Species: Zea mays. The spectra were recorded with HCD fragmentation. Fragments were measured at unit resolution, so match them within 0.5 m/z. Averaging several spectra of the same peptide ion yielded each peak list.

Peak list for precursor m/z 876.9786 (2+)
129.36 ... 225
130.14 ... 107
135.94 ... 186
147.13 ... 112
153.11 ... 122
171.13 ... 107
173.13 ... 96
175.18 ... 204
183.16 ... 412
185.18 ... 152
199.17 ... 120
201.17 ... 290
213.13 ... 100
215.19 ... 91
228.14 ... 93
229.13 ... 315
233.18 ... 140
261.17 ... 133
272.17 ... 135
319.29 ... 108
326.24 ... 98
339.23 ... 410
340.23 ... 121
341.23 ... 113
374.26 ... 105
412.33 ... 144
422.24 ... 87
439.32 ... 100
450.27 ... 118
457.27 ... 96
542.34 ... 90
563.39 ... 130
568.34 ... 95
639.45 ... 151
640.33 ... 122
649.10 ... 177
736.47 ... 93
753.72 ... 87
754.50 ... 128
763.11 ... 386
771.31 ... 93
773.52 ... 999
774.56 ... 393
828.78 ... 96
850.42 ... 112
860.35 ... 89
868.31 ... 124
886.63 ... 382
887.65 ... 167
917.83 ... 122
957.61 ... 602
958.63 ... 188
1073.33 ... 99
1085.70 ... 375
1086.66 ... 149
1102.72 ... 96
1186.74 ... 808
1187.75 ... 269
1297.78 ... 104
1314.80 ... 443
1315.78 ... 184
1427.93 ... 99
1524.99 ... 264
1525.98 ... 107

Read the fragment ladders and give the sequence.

The precursor's neutral mass is 1751.943 Da, given m/z 876.9786 and charge 2+.

From the C-terminus, the y series, with water plus one proton (19.018) as its origin:
y1 175.18: +156.16 = R
y3 319.29: +144.11 = perhaps G + S (order unknown)
y4 450.27: +130.98 = M
y5 563.39: +113.12 = L/I
y7 773.52: +210.13 = perhaps L/I + P (order unknown)
y8 886.63: +113.11 = L/I
y9 957.61: +70.98 = A
y10 1085.70: +128.09 = K/Q
y11 1186.74: +101.04 = T
y12 1314.80: +128.06 = K/Q
y13 1427.93: +113.13 = L/I
y14 1524.99: +97.06 = P
Delta mass, final y ion to intact peptide (MH+): 227.96 = perhaps D + L/I, or E + V, or M + P, or N + N (order unknown)

b ladder from the N-terminus, baseline proton = 1.007:
b2 229.13: +228.12 = perhaps D + L/I, or E + V, or M + P, or N + N (order unknown)
b3 326.24: +97.11 = P
b4 439.32: +113.08 = L/I

These steps get as far as <228.12>PL(K/Q)T(K/Q)AL<210.13>LM<144.11>R, leaving the gaps open. L = Leu or Ile.

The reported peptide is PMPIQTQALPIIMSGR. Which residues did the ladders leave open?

228.12 = PM (calculated 228.093)
210.13 = PI (calculated 210.137)
144.11 = SG (calculated 144.053)
Whole peptide: calculated 1751.943 Da, measured 1751.943.

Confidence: 99%
Interpreted peaks:
- 175.18: y1
- 319.29: y3
- 450.27: y4
- 563.39: y5
- 773.52: y7
- 886.63: y8
- 957.61: y9
- 1085.70: y10
- 1186.74: y11
- 1314.80: y12
- 1427.93: y13
- 1524.99: y14
- 763.11: y14^2
- 828.78: y15^2
- 229.13: b2
- 326.24: b3
- 439.32: b4
- 215.19: y2-17
- 1297.78: y12-17
- 649.10: y12-18^2
- 850.42: b8-17
- 201.17: a2
- 868.31: parent-18^2
- 774.56: y7 M+1
- 887.65: y8 M+1
- 958.63: y9 M+1
- 1086.66: y10 M+1
- 1187.75: y11 M+1
- 1315.78: y12 M+1
- 1525.98: y14 M+1